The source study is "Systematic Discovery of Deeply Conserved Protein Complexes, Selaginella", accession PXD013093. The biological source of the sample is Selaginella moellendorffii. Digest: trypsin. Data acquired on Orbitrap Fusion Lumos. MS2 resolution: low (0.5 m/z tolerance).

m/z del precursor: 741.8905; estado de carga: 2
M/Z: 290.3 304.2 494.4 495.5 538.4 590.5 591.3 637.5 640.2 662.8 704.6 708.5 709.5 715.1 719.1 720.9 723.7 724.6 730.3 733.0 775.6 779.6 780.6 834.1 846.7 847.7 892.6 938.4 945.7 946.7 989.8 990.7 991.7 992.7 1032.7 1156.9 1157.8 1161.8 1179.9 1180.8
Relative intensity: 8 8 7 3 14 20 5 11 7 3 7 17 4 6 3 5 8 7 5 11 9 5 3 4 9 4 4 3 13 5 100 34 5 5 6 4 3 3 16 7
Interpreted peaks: y4 (538.4), y5 +V (637.5), y6 +A (708.5), y7 +A (779.6), y8 +L (892.6), y9 +P (989.8), y10 +W[Trp->Kynurenin] (1179.9), y10^2 (590.5), y11^2 +V (640.2), b3 +GFV (304.2), b4 +W[Trp->Kynurenin] (494.4), b6 +PL (704.6), b7 +A (775.6), b8 +A (846.7), b9 +V (945.7), b10 +S (1032.7), precursor-H2O^2 (733.0), y6 iso1 (709.5), y7 iso1 (780.6), b8 iso1 (847.7), b9 iso1 (946.7), y9 iso1 (990.7), y10 iso1 (1180.8)
Best match: GFVW[Trp->Kynurenin]PLAAVSEFR
Confidence: 90%
PTMs: oxidation to kynurenine on W4
Molecular formula: C71H103N17O18
Mass error: -0.2 ppm
Cleavages seen: 9 of 12
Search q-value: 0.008
Order not fixed by the main ion series: G1-F2, E11-R13